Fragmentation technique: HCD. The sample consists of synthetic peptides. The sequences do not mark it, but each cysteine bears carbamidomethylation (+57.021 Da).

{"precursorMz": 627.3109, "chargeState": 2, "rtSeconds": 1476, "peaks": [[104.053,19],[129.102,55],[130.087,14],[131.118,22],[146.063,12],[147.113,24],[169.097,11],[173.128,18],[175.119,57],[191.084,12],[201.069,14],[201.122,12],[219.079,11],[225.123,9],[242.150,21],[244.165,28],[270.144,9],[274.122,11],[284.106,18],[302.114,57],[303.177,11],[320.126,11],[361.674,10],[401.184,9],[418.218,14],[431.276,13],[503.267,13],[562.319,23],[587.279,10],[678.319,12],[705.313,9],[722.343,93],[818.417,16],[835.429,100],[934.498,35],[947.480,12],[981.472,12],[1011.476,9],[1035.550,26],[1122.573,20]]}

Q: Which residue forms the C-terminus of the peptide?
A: R = arginine.

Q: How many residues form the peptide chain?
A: It has 10 residues.

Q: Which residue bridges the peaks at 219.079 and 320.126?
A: A gap of 101.047 fits threonine (T), residue mass 101.048.

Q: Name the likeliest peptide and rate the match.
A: MSTVICMKQR
ID confidence: 99%

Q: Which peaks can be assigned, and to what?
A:
y6	835.429
y5	722.343
b3-H2O	302.114
y1	175.119
y7	934.498
y8	1035.550
y4	562.319
y9	1122.573
M immonium	104.053
internal TV-CO	173.128
y6-NH3	818.417
b2-H2O	201.069
y6++	418.218
y3	431.276
internal TV	201.122
a2	191.084
b2	219.079
internal IC	274.122
b3	320.126
y2	303.177
y5++	361.674
b4-H2O	401.184
y5-NH3	705.313